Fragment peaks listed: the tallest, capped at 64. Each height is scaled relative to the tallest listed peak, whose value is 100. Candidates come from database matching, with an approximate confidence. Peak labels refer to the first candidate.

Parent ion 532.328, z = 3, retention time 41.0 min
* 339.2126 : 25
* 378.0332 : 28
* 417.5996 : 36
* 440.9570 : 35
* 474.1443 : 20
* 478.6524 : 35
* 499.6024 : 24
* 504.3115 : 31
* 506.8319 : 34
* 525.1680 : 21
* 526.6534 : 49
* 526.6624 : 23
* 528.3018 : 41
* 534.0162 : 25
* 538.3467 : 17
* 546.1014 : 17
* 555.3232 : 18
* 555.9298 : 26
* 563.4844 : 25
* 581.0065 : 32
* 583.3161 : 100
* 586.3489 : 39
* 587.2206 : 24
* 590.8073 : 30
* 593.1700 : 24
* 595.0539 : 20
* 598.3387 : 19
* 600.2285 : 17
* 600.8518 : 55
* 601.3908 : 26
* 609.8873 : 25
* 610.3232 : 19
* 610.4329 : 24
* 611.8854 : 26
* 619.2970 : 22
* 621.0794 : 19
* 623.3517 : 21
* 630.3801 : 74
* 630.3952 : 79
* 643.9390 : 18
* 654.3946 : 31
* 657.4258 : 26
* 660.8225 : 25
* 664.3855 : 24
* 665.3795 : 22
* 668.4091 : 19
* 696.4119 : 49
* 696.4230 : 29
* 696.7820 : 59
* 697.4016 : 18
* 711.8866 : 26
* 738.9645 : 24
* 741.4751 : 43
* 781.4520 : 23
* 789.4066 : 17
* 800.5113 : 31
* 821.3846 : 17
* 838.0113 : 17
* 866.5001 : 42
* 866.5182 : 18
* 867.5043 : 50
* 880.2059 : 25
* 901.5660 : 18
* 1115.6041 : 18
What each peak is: b5 at 583.3161, y5 at 630.3952, b6 at 696.4119, precursor-NH3 3+ at 526.6534, y13 2+ at 741.4751, y9 2+ at 506.8319, y7 at 800.5113, y11-NH3 2+ at 611.8854, b8 at 866.5182, b10-H2O 2+ at 538.3467
Potential peptides: {"(ac)-AELRALVAVKRVID": 0.90}
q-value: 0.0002
Measured neutral mass: 1593.962 Da
Order not fixed by the main ion series: E2-A5, K10-D14

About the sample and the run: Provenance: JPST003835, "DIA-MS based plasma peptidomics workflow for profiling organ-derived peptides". The sample analysed here came from Mus musculus. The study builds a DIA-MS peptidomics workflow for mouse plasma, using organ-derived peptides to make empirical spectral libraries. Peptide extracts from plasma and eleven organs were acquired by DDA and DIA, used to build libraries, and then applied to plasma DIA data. The sample: material: liver; extract: endogenous peptide extract. Proteolytic digestion was not part of the sample preparation. Spectra from timsTOF HT.